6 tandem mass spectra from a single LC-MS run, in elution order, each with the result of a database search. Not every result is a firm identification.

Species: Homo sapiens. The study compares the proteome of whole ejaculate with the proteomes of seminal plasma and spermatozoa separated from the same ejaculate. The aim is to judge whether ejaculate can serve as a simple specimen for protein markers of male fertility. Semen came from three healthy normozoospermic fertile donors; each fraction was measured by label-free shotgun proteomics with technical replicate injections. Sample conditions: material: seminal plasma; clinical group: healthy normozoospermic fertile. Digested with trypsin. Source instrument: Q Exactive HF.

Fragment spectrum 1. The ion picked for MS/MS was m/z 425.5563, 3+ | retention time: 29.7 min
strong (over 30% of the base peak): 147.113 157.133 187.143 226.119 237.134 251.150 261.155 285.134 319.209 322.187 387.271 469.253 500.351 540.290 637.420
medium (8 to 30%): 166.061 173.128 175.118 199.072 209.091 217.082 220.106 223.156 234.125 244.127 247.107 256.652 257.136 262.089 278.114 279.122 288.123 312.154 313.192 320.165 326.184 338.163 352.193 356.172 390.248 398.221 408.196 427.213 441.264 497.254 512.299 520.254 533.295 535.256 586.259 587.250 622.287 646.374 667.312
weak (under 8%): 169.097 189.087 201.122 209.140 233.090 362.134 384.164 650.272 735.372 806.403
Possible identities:
* ALHFAISE[Dehydrated]YNK 0.55
* ALHFAIS[Dehydrated]EYNK 0.30
The fragments leave the site open.
Fragment matches (top candidate):
* 322.187 = b3
* 147.113 = y1
* 469.253 = b4
* 540.290 = b5
* 157.133 = a2
* 261.155 = y2
* 535.256 = y4
* 622.287 = y5
* 356.172 = int. HFA
* 244.127 = y2-17
* 512.299 = a5
* 312.154 = int. ISE[Dehydrated]
* 398.221 = int. LHF
* 362.134 = int. SE[Dehydrated]Y
* 735.372 = y6
* 806.403 = y7

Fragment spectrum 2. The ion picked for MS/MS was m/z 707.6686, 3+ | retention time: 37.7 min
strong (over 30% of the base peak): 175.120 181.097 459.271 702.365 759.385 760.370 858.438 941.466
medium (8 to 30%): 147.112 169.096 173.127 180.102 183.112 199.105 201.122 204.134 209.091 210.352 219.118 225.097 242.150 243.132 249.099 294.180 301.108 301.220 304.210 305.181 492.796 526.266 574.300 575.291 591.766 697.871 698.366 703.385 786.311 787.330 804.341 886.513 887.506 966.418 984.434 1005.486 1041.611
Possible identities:
* QPLSSMC[Carbamidomethyl]PTIM[Oxidation]VGQDGQVR with an M+1 precursor 0.90
Fragment matches:
* 759.385 = y7
* 858.438 = y8
* 459.271 = y4
* 175.120 = y1
* 702.365 = y6
* 1005.486 = y9
* 787.330 = b7-17
* 574.300 = y5
* 804.341 = b7
* 984.434 = b9-18
* 209.091 = b2-17

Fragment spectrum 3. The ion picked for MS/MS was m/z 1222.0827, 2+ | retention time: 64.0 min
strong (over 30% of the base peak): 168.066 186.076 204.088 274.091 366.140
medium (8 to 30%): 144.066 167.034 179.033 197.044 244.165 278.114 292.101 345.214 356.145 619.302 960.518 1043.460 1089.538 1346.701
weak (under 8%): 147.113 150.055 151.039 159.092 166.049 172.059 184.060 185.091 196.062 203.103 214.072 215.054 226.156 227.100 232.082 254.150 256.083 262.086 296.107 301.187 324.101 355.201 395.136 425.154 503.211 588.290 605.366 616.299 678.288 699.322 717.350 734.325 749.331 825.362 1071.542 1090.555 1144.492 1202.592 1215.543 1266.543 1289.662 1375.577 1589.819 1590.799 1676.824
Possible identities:
* LGTTC[Carbamidomethyl]YASGWGSIEPEEFLTPK 0.90
Fragment matches:
* 244.165 = y2
* 960.518 = y8
* 1346.701 = y12
* 345.214 = y3
* 1089.538 = y9
* 147.113 = y1
* 605.366 = y5
* 1289.662 = y11
* 226.156 = y2-18
* 1676.824 = y15
* 159.092 = imm(W)
* 678.288 = b6-18
* 254.150 = b3-18
* 355.201 = b4-18
* 749.331 = b7-18
* 1071.542 = y9-18

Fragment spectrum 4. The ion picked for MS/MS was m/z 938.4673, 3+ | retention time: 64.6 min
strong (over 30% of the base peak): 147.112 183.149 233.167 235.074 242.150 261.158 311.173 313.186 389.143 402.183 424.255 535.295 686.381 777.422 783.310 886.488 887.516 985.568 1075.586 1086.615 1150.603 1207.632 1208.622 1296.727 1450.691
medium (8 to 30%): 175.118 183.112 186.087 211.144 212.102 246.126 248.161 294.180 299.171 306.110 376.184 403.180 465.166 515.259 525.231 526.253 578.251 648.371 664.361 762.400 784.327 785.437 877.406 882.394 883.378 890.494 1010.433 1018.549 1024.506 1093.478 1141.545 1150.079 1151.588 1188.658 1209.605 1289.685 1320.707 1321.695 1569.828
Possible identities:
* IQC[Carbamidomethyl]LPPSQDEEVQTIGQIELC[Propionamide]LTK 0.75
Fragment matches:
* 402.183 = b3
* 1075.586 = y9
* 242.150 = b2
* 535.295 = y4
* 777.422 = y6
* 147.112 = y1
* 515.259 = b4
* 890.494 = y7
* 648.371 = y5
* 525.231 = int. PPSQD
* 1188.658 = y10
* 248.161 = y2
* 1141.545 = y20-17^2
* 1150.079 = y20^2
* 299.171 = int. IGQ
* 1018.549 = y8

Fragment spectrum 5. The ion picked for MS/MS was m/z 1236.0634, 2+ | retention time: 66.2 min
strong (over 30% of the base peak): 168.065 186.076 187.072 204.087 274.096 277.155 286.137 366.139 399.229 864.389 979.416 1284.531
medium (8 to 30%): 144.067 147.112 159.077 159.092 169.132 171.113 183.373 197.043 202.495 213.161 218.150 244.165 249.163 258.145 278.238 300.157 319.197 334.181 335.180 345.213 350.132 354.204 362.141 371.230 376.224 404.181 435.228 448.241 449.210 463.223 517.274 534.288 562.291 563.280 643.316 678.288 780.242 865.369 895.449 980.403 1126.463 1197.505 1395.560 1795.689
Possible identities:
* GEVLYLGYYQSAFDWDDETAK with an M+1 precursor 0.99
Fragment matches:
* 286.137 = b3
* 864.389 = y7
* 1284.531 = y11
* 187.072 = b2
* 399.229 = b4
* 979.416 = y8
* 678.288 = y6
* 159.092 = imm(W)
* 1197.505 = y10
* 258.145 = a3
* 1395.560 = y12-17
* 371.230 = a4
* 319.197 = y3
* 562.291 = b5
* 448.241 = y4
* 159.077 = a2
* 147.112 = y1
* 1126.463 = y9
* 895.449 = b8
* 376.224 = int. VLY
* 218.150 = y2

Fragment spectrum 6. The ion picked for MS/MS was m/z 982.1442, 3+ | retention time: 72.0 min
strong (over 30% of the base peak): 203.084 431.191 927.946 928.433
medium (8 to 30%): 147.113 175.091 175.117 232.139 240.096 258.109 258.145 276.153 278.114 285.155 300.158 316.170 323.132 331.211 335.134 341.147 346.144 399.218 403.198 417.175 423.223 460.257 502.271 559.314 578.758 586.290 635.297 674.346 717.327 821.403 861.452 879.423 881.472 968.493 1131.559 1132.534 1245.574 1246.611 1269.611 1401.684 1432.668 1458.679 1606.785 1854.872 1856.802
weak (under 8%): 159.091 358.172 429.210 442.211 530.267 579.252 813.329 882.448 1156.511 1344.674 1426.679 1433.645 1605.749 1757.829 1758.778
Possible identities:
* MALDVYNGLLPPYASC[Carbamidomethyl]HLTELYFEK 0.90
Fragment matches:
* 927.946 = y15^2
* 203.084 = b2
* 431.191 = b4
* 285.155 = int. NGL
* 175.091 = a2
* 423.223 = y3
* 1854.872 = y15
* 300.158 = int. ALD
* 879.423 = y14^2
* 586.290 = y4
* 147.113 = y1
* 335.134 = int. YNG
* 276.153 = y2
* 258.145 = y2-18
* 502.271 = a5
* 316.170 = b3
* 530.267 = b5
* 1757.829 = y14
* 1426.679 = y11